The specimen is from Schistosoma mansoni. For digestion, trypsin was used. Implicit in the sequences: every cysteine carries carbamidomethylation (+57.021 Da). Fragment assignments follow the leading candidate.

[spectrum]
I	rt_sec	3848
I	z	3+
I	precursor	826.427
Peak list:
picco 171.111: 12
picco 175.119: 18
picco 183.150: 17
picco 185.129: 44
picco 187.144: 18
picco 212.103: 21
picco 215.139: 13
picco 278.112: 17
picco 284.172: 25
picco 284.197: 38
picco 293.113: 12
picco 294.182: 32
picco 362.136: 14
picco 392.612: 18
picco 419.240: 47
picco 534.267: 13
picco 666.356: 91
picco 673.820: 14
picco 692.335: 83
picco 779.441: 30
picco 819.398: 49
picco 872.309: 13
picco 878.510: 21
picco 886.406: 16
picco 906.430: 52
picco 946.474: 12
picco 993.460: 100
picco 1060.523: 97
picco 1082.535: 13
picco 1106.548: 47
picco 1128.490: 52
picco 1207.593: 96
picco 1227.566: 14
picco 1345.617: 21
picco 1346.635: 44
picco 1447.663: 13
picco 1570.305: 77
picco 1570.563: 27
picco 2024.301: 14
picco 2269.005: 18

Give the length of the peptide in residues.
22 residues in total.

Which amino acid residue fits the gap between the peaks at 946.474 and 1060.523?
The match is asparagine (N): gap 114.049, residue mass 114.043.

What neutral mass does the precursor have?
2476.259 Da. Working: subtract the proton mass 1.00728 from the m/z, then multiply by 3.

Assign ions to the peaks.
y_1 +R	175.119
y_3 +FP	419.240
y_4 +D	534.267
y_7 +GLD	819.398
y_8 +S	906.430
y_9 +S	993.460
y_10 +L	1106.548
y_11 +T	1207.593
b_2 +NP	212.103
b_8	946.474
b_9 +N	1060.523
int(GL)	171.111
int(LT-CO)	187.144
int(LT)	215.139

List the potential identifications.
NPNEIHQLNPLTLSSGLDDFPR, probability 0.90